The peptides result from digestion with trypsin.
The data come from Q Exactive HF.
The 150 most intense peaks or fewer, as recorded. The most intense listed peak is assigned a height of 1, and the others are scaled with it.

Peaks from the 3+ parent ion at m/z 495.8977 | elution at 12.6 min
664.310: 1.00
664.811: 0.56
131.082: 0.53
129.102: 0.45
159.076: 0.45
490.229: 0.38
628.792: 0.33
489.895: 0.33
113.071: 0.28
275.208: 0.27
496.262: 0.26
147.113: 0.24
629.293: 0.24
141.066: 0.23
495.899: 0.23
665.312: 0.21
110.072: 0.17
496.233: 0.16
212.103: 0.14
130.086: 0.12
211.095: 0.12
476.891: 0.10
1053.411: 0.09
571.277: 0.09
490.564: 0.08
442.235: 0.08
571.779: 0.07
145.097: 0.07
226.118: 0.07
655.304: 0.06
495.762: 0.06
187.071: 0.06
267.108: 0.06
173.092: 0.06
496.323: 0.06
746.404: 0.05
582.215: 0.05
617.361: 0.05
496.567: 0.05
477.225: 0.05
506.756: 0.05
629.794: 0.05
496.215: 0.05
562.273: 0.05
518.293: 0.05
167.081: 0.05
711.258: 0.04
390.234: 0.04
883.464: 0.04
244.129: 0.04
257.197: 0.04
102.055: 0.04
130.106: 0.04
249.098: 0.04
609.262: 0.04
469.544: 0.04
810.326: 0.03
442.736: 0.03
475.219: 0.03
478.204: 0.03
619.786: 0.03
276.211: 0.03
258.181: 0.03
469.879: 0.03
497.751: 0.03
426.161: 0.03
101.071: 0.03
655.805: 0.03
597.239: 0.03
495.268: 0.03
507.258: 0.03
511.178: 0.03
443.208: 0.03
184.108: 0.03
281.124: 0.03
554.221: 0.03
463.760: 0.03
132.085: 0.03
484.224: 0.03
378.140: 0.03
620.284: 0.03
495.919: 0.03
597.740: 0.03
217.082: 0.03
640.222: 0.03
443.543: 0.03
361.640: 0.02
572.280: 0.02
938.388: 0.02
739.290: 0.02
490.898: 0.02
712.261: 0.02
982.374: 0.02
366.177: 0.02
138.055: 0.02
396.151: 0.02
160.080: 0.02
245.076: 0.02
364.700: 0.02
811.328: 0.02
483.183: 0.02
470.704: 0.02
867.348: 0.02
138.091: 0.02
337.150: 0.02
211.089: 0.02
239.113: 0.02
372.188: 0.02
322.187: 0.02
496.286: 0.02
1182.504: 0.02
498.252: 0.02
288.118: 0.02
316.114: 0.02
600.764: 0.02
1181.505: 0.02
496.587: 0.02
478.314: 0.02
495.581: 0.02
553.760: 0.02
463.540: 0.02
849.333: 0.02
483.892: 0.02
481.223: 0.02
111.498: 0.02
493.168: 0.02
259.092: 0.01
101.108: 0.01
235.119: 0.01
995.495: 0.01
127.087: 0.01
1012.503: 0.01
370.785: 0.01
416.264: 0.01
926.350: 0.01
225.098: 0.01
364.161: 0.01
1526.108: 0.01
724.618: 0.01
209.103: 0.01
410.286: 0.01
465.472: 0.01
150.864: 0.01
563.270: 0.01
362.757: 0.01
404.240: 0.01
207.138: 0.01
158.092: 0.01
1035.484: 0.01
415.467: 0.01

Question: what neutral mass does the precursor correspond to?
1484.671 Da; that is (m/z − 1.00728) times 3.

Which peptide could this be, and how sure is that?
GTADEEHEVQDKK
How sure: almost certain, 99%
Alternative assignments: none in contention

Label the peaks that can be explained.
101.071 [immonium Q], 101.108 [immonium K], 102.055 [immonium E], 110.072 [immonium H], 129.102 [y(1)-H2O], 130.086 [y(1)-NH3], 130.106 [y(1)-H2O M+1], 131.082 [a(2)], 132.085 [a(2) M+1], 141.066 [b(2)-H2O], 145.097 [internal-TA-CO], 147.113 [y(1)], 159.076 [b(2)], 160.080 [b(2) M+1], 173.092 [internal-TA], 187.071 [internal-AD], 212.103 [b(3)-H2O], 217.082 [internal-DE-CO], 239.113 [internal-EH-CO], 244.129 [internal-DK], 245.076 [internal-DE], 249.098 [internal-EH-H2O], 257.197 [y(2)-H2O], 258.181 [y(2)-NH3], 259.092 [internal-EE], 267.108 [internal-EH], 275.208 [y(2)], 276.211 [y(2) M+1], 288.118 [internal-TAD], 316.114 [internal-ADE], 361.640 [b(7)-H2O++], 364.700 [y(6)-H2O++], 366.177 [internal-HEV], 372.188 [internal-QDK], 378.140 [internal-EEH-H2O], 390.234 [y(3)], 396.151 [internal-EEH], 426.161 [b(8)-H2O++], 442.235 [y(7)++], 442.736 [y(7)++ M+1], 443.208 [y(11)+++], 443.543 [y(11)+++ M+1], 476.891 [y(12)+++], 477.225 [y(12)+++ M+1], 489.895 [parent-H2O+++], 490.229 [parent-H2O+++ M+1], 490.564 [parent-H2O+++ M+2], 490.898 [parent-H2O+++ M+3], 495.899 [parent+++], 496.233 [parent+++ M+1], 497.751 [y(8)-H2O++], 498.252 [y(8)-H2O++ M+1], 506.756 [y(8)++], 507.258 [y(8)++ M+1], 511.178 [internal-DEEH], 518.293 [y(4)], 562.273 [y(9)-H2O++], 571.277 [y(9)++], 571.779 [y(9)++ M+1], 572.280 [y(9)++ M+2], 597.239 [b(11)-H2O++], 597.740 [b(11)-H2O++ M+1], 617.361 [y(5)], 619.786 [y(10)-H2O++], 620.284 [y(10)-H2O++ M+1], 628.792 [y(10)++], 629.293 [y(10)++ M+1], 629.794 [y(10)++ M+2], 655.304 [y(11)-H2O++], 655.805 [y(11)-H2O++ M+1], 664.310 [y(11)++], 664.811 [y(11)++ M+1], 665.312 [y(11)++ M+2], 746.404 [y(6)], 883.464 [y(7)], 1012.503 [y(8)]